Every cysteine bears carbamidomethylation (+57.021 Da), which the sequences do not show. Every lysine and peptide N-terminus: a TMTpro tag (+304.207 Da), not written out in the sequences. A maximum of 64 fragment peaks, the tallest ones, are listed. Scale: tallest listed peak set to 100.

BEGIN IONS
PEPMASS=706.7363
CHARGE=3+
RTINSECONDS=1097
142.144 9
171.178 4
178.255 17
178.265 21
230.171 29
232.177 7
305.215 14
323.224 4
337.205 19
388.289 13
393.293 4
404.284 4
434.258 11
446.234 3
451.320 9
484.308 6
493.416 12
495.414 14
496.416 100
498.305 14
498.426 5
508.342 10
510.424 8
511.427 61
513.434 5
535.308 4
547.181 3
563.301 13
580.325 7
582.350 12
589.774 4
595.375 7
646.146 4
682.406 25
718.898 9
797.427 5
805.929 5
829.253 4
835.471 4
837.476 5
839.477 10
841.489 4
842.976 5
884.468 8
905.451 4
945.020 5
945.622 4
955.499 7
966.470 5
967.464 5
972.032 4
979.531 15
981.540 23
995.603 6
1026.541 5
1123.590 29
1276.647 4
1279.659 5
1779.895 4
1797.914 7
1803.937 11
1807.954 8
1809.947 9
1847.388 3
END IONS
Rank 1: EEKPAASDSSGK, probability 99%
PTMs: only the fixed ones | Chemical formula: C72[13C]21H155N17[15N]6O31 | Calculated mass: 2117.1786 Da | Mass error: +4.0 ppm | Explained intensity: 28% | Backbone bonds with an ion: 11 of 11 | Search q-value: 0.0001 | Protein's organism: Mus musculus | Measured neutral mass: 2117.187 Da
Peak annotations: {"y_1": 451.320, "y_2": 508.342, "y_3": 595.375, "y_4": 682.406, "y_5": 797.427, "y_6": 884.468, "y_7": 955.499, "y_8": 1026.541, "y_9": 1123.590, "y_11++": 842.976, "b_1": 434.258, "b_2": 563.301, "b_3": 995.603, "b_3++": 498.305, "b_5++": 582.350, "b_8++": 718.898, "b_10++": 805.929, "a_2": 535.308, "intact tag": 305.215}

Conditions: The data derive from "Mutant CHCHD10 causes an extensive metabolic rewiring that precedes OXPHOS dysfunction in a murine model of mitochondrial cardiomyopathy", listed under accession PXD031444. The sample was prepared from Mus musculus. Cleavage enzyme: trypsin. Fragment spectra were generated by HCD and measured on Orbitrap Fusion Lumos.